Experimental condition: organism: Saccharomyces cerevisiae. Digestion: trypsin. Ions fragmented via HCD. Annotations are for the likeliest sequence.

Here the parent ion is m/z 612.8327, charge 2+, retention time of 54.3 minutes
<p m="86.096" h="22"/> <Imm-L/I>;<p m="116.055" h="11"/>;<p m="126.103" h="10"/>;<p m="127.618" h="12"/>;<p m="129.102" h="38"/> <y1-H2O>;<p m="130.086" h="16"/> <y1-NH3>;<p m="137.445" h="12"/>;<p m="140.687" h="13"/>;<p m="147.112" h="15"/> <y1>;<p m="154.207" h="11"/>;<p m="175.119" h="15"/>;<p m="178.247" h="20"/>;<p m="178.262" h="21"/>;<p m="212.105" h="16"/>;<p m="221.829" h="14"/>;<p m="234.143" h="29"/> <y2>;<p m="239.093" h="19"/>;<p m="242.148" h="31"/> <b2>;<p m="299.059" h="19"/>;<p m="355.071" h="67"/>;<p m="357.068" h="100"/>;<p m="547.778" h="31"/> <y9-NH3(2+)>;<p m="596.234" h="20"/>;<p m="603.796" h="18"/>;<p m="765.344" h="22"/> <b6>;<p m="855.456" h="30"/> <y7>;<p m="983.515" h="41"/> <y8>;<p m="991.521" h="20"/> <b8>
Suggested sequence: LQQEHELISK - 0.99
PTMs: none
Formula: C53H89N15O18
Precursor error: -0.1 ppm
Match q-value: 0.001